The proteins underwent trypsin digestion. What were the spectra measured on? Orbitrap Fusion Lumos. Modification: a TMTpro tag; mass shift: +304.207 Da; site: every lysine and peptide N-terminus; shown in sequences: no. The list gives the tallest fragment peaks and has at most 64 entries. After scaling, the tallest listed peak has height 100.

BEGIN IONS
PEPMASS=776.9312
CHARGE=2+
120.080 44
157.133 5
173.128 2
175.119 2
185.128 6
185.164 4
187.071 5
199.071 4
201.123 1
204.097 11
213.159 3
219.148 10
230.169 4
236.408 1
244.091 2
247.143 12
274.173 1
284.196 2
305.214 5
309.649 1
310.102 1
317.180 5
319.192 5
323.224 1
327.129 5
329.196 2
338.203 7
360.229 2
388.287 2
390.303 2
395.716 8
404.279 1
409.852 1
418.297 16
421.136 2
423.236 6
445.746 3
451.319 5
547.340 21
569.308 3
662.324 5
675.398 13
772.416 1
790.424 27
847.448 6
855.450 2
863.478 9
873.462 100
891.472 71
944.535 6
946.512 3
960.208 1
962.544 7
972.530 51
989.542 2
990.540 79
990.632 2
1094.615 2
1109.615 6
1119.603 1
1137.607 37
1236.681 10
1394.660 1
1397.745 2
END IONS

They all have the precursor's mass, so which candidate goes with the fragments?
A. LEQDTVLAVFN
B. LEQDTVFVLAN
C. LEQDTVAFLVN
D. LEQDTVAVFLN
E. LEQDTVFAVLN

Answer: B (LEQDTVFVLAN). Matched fragment ions of the b and y series: 6 for A, 10 for B, 6 for C, 6 for D and 7 for E.

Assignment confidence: 99%
Identified fragments: 120.08 -> imm(F), 157.13 -> int. LA-CO, 173.13 -> int. TV-CO, 185.13 -> int. LA, 185.16 -> int. VL-CO, 187.07 -> y2-NH3, 201.12 -> int. TV, 204.10 -> y2, 213.16 -> int. VL, 219.15 -> int. VF-CO, 244.09 -> int. QD, 247.14 -> int. VF, 284.20 -> int. VLA, 305.21 -> tag ion, 317.18 -> y3, 360.23 -> int. FVL, 390.30 -> a1, 418.30 -> b1, 547.34 -> b2, 675.40 -> b3, 772.42 -> b4-H2O, 790.42 -> b4, 863.48 -> a5, 873.46 -> b5-H2O, 891.47 -> b5, 962.54 -> a6, 972.53 -> b6-H2O, 990.54 -> b6, 1109.62 -> a7, 1119.60 -> b7-H2O, 1137.61 -> b7, 1236.68 -> b8